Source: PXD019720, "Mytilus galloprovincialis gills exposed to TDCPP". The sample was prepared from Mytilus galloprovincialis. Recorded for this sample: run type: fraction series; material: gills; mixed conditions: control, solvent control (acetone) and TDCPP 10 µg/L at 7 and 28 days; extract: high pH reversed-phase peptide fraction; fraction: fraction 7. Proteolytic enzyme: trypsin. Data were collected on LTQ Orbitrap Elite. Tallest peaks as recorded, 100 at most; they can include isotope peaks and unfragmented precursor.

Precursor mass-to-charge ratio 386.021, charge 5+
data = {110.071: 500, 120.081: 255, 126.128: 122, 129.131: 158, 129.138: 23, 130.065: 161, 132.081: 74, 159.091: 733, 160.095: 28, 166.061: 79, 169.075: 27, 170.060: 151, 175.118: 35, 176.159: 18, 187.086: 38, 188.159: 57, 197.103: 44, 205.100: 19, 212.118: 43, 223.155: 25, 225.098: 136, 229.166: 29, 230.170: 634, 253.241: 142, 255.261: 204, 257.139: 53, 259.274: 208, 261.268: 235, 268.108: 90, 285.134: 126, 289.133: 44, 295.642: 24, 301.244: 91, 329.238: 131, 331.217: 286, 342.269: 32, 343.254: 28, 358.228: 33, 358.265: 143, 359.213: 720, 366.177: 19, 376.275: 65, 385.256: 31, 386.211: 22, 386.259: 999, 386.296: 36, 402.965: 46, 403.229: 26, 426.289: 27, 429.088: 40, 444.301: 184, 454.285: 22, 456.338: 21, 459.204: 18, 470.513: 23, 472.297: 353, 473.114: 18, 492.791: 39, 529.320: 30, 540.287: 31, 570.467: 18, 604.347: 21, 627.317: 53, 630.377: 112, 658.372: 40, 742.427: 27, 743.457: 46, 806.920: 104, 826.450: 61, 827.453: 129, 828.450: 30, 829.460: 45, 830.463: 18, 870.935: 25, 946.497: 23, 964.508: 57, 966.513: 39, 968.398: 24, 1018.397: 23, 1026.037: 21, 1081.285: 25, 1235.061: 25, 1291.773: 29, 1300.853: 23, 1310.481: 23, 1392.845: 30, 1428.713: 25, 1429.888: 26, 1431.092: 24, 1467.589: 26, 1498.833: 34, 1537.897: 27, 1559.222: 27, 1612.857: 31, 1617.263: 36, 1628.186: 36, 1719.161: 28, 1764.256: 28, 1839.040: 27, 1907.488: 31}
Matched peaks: {"376.28": "y(1)", "492.79": "y(6)++", "359.21": "b(1)", "472.30": "b(2)", "658.37": "b(3)", "358.27": "y(1)-H2O", "743.46": "y(4)-NH3", "454.29": "b(2)-H2O", "331.22": "a(1)", "444.30": "a(2)", "630.38": "a(3)", "197.10": "internal HS-CO", "225.10": "internal HS", "257.14": "internal FH-CO", "285.13": "internal FH", "366.18": "internal HID", "110.07": "Imm-H", "120.08": "Imm-F", "159.09": "Imm-W", "230.17": "intact tag", "126.13": "reporter ion", "129.13": "reporter ion", "129.14": "reporter ion", "160.10": "Imm-W isotope"}
Interpretation: (+229.16)-ELWFHSHIDRK(+229.16)
Estimated confidence: very likely, 95%
PTMs: a TMT 6/10/11-plex tag on the N-terminus and a TMT 6/10/11-plex tag on K11
Calculated monoisotopic mass: 1925.0677 Da
Explained intensity: 51%
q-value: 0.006
Taxon: Mytilus galloprovincialis
Precursor neutral mass: 1925.069 Da
Residues whose order the peaks leave open: F4-H5, S6-R10